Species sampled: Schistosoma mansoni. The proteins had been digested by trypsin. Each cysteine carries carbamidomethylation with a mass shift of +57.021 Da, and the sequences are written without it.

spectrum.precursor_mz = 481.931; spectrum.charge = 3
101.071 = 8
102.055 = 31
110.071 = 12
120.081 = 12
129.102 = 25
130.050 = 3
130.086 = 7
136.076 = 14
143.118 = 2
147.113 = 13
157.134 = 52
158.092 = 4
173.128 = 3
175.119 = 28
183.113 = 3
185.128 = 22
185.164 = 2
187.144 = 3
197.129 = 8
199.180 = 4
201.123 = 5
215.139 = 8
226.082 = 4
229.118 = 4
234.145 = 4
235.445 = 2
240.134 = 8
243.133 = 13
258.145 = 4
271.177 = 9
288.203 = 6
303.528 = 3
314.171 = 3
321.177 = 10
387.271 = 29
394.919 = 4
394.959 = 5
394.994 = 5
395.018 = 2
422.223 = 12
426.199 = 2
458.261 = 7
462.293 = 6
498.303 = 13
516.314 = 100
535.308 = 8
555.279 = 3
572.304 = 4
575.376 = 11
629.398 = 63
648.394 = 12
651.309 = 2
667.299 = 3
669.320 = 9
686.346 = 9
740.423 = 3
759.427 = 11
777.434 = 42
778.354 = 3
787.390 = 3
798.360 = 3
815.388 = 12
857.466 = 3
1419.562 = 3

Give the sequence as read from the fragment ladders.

Since the precursor at m/z 481.931 has charge 3+, its neutral mass is 1442.771 Da.

y series (read from the C-terminus; start 19.018, water plus a proton):
y1 175.119: +156.101 = R
y2 288.203: +113.084 = L/I
y3 387.271: +99.068 = V
y4 516.314: +129.043 = E
y5 629.398: +113.084 = L/I
Intact peptide (MH+) less the final y ion: 814.38 = an unassigned stretch

b series, read from the N-terminus, beginning at a proton (1.007):
b2 258.145: +257.138 = a gap that fits E + K, or R + T (order open)
b4 458.261: +200.116 = a gap that fits L/I + S, or T + V (order open)
b5 572.304: +114.043 = N
b6 686.346: +114.042 = N
b7 815.388: +129.042 = E

Together the steps give [gap 257.138][gap 200.116]NNELEVLR, with each open stretch written as its mass. Each L may be isoleucine.

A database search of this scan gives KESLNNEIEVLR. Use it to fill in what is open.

Gap 257.138 -> KE (257.138)
Gap 200.116 -> SL (200.116)
Total: 1442.773 Da calculated, 1442.771 Da from the precursor.

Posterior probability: 99%
Fragment matches:
175.119: y(1)
288.203: y(2)
387.271: y(3)
516.314: y(4)
629.398: y(5)
258.145: b(2)
458.261: b(4)
572.304: b(5)
686.346: b(6)
815.388: b(7)
158.092: y(1)-NH3
271.177: y(2)-NH3
498.303: y(4)-H2O
740.423: y(6)-H2O
240.134: b(2)-H2O
555.279: b(5)-NH3
669.320: b(6)-NH3
798.360: b(7)-NH3
787.390: a(7)
173.128: internal SL-CO
183.113: internal SL-H2O
201.123: internal SL
215.139: internal EI-CO
229.118: internal EV
243.133: internal EI
102.055: immonium E
Probably mixed in: AIELLTSSK, 2+, precursor 481.28. Ions: y(1) 147.113, b(2) 185.128, y(2) 234.145, b(3) 314.171, y(3) 321.177, y(4) 422.223, y(5) 535.308, y(6) 648.394, y(7) 777.434